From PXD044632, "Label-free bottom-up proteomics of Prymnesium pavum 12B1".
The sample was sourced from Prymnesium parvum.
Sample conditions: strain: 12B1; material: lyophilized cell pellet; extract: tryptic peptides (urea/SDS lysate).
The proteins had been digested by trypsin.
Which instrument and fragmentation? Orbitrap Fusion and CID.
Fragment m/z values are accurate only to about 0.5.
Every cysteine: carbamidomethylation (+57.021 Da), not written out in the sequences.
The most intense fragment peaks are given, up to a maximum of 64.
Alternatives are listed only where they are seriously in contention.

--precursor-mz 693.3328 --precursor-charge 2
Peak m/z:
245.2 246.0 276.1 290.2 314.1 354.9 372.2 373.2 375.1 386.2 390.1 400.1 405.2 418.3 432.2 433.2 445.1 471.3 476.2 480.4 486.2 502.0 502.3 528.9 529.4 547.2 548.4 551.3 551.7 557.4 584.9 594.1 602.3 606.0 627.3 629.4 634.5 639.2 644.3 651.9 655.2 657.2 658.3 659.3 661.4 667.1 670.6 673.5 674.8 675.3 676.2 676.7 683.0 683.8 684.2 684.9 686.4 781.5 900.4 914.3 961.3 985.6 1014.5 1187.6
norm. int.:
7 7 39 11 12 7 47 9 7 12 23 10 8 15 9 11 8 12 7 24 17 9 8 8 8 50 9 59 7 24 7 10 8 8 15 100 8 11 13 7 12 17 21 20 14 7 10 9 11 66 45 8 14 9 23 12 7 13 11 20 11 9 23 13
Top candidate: VVDSANNEANPQK
Probability: 99%
Not ruled out: none in contention
Calculated mass: 1384.6583 Da; Mass error: -5.2 ppm; Matched intensity: 19%; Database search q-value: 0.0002; Protein match: Kinesin motor domain-containing protein (AB1Y20_021614, A0AB34JLR0); Location: 595-607; Taxon: Prymnesium parvum; Order not fixed by the main ion series: P11-K13
Interpreted peaks: 314.1 b3; 372.2 y3; 486.2 y4; 557.4 y5; 684.2 prec-H2O++; 686.4 y6; 900.4 b9; 914.3 y8; 985.6 y9; 1014.5 b10; 1187.6 y11